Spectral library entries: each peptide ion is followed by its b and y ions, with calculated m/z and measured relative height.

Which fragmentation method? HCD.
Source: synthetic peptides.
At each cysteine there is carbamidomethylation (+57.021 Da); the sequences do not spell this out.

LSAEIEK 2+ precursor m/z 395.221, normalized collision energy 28
147.113 : 0.052 y1
201.123 : 0.142 b2
272.160 : 0.002 b3
276.155 : 0.125 y2
295.163 : 0.008 y5^2
338.679 : 0.003 y6^2
389.239 : 0.120 y3
401.203 : 0.047 b4
518.282 : 0.073 y4
589.319 : 0.484 y5
676.351 : 1.000 y6

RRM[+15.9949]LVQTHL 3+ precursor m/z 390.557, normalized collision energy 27
132.102 : 0.260 y1
157.108 : 0.037 b2^2
230.626 : 0.046 b3^2
269.161 : 0.210 y2
313.210 : 0.016 b2
336.702 : 0.038 b5^2
370.208 : 0.067 y3
400.732 : 0.215 b6^2
451.255 : 0.862 b7^2
498.267 : 0.165 y4
519.785 : 1.000 b8^2
597.336 : 0.040 y5
710.420 : 0.031 y6

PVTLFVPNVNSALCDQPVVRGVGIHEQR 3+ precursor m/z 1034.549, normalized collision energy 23
175.119 : 0.009 y1
197.128 : 0.077 b2
298.176 : 0.116 b3
303.178 : 0.013 y2
411.260 : 0.117 b4
558.329 : 0.247 b5
657.397 : 0.348 b6
673.886 : 0.007 y12^2
737.916 : 0.048 y13^2
1011.021 : 0.011 y18^2
1068.042 : 0.036 y19^2
1117.577 : 0.009 y20^2
1223.124 : 1.000 y22^2
1272.659 : 0.189 y23^2
1346.193 : 0.152 y24^2
1453.259 : 0.058 y26^2
1474.824 : 0.013 y13

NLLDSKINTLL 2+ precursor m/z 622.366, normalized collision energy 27
132.102 : 0.081 y1
228.134 : 0.748 b2
245.186 : 0.123 y2
341.218 : 0.388 b3
346.234 : 0.012 y3
449.753 : 0.026 b8^2
456.245 : 0.054 b4
500.277 : 0.182 b9^2
543.277 : 0.032 b5
556.819 : 0.029 b10^2
573.361 : 0.018 y5
671.372 : 0.061 b6
701.456 : 0.043 y6
784.456 : 0.060 b7
788.488 : 0.191 y7
898.499 : 0.078 b8
903.515 : 0.729 y8
999.547 : 0.526 b9
1016.599 : 1.000 y9
1112.631 : 0.061 b10

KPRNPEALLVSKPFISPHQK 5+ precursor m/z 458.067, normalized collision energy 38
147.113 : 0.391 y1
255.145 : 0.213 y4^2
275.171 : 0.360 y2
298.661 : 0.081 y5^2
318.512 : 0.188 y8^3
355.203 : 0.049 y6^2
361.701 : 0.225 b6^2
390.221 : 0.046 y10^3
397.219 : 0.695 b7^2
412.230 : 0.866 y3
453.761 : 1.000 b8^2
477.264 : 0.453 y8^2
496.299 : 0.293 b4
509.283 : 0.974 y4
510.303 : 0.680 b9^2
541.311 : 0.077 y9^2
584.827 : 0.064 y10^2
596.315 : 0.534 y5
709.399 : 0.367 y6
722.394 : 0.071 b6
793.432 : 0.294 b7
856.468 : 0.330 y7
906.516 : 0.349 b8
953.520 : 0.644 y8
1019.600 : 0.111 b9

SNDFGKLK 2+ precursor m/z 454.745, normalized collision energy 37
147.113 : 1.000 y1
202.082 : 0.697 b2
260.197 : 0.549 y2
317.109 : 0.371 b3
388.292 : 0.137 y3
445.313 : 0.541 y4
592.382 : 0.488 y5
707.409 : 0.503 y6

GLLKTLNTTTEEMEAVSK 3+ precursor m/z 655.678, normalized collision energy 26
147.113 : 0.212 y1
171.113 : 0.187 b2
234.145 : 0.445 y2
284.197 : 0.068 b3
333.213 : 0.116 y3
404.250 : 0.282 y4
421.261 : 0.122 b8^2
512.237 : 0.181 y9^2
522.308 : 0.060 b10^2
533.293 : 0.319 y5
626.424 : 0.124 b6
664.333 : 0.536 y6
740.466 : 0.322 b7
793.376 : 0.758 y7
816.911 : 0.063 b15^2
897.961 : 0.132 y16^2
922.419 : 0.739 y8
942.562 : 0.211 b9
1023.466 : 1.000 y9
1124.514 : 0.120 y10

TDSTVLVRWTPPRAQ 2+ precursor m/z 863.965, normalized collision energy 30
147.076 : 0.082 y1
217.082 : 0.022 b2
218.114 : 0.031 y2
504.230 : 0.029 b5
568.320 : 0.147 y5
669.368 : 0.047 y6
755.412 : 0.105 b13^2
755.928 : 1.000 y13^2
790.931 : 0.072 b14^2
855.447 : 0.455 y7
872.484 : 0.048 b8
1159.611 : 0.102 b10

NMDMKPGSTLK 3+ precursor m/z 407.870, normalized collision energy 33
147.113 : 0.663 y1
246.091 : 0.043 b2
260.197 : 0.219 y2
301.679 : 0.127 y6^2
361.118 : 0.028 b3
361.245 : 0.038 y3
365.727 : 0.114 y7^2
431.247 : 0.059 y8^2
488.760 : 0.102 y9^2
505.298 : 0.137 y5
554.280 : 0.021 y10^2
602.351 : 1.000 y6
730.446 : 0.105 y7
861.486 : 0.010 y8
976.513 : 0.016 y9

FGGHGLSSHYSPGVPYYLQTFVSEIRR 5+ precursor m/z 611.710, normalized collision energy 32
175.119 : 0.196 y1
205.097 : 0.028 b2
380.227 : 0.048 y6^2
399.178 : 0.053 b4
440.707 : 0.123 b9^2
444.304 : 0.025 y3
453.761 : 0.100 y7^2
494.237 : 0.079 b15^3
504.285 : 0.276 y8^2
522.238 : 0.122 b10^2
557.967 : 0.484 y13^3
565.754 : 0.395 b11^2
568.315 : 0.644 y9^2
614.281 : 0.030 b12^2
624.857 : 0.720 y10^2
642.791 : 0.747 b13^2
660.379 : 0.038 y5
683.327 : 0.062 b19^3
692.326 : 0.644 b14^2
706.388 : 1.000 y11^2
740.852 : 0.074 b15^2
787.920 : 0.623 y12^2
822.384 : 0.099 b16^2
836.446 : 0.490 y13^2
880.406 : 0.057 b9
1043.469 : 0.083 b10
1130.501 : 0.093 b11
1383.644 : 0.049 b14

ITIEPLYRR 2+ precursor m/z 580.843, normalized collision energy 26
175.119 : 0.355 y1
215.139 : 0.294 b2
328.223 : 0.046 b3
331.220 : 0.025 y2
352.714 : 1.000 y5^2
417.235 : 0.147 y6^2
457.266 : 0.182 b4
473.777 : 0.359 y7^2
494.283 : 0.052 y3
524.301 : 0.456 y8^2
704.420 : 0.607 y5
833.463 : 0.129 y6
946.547 : 0.111 y7
986.567 : 0.230 b8